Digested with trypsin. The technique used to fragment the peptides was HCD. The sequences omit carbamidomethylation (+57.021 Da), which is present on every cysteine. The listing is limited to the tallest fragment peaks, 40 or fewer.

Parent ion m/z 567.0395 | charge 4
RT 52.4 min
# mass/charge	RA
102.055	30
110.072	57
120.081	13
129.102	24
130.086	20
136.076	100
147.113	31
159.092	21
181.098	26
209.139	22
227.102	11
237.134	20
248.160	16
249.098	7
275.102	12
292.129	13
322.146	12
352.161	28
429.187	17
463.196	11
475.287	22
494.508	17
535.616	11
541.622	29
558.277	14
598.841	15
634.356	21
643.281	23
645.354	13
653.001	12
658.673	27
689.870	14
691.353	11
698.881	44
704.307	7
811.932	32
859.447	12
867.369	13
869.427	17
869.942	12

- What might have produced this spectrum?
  {"YQHVDPEEAVRIHTDVQTK": "99%"}

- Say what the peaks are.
  imm. Y: 136.076
imm. H: 110.072
y(12)^2+: 698.881
y(14)^2+: 811.932
y(1): 147.113
imm. E: 102.055
y(14)^3+: 541.622
int(HVD): 352.161
y(17)^3+: 658.673
y(1)-H2O: 129.102
b(5): 643.281
y(4): 475.287
int(HV-CO): 209.139
y(11)^2+: 634.356
int(HV): 237.134
y(1)-NH3: 130.086
b(3): 429.187
y(2): 248.160
y(10)^2+: 598.841
y(12)-H2O^2+: 689.870
b(2): 292.129
b(2)-NH3: 275.102
b(5)^2+: 322.146
int(PE): 227.102

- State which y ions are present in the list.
  y1, y2, y4, y10, y11, y12, y14 and y17.

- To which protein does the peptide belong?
  N-acyl-phosphatidylethanolamine-hydrolyzing phospholipase D (NAPEPLD, Q6IQ20), residues 319 to 337.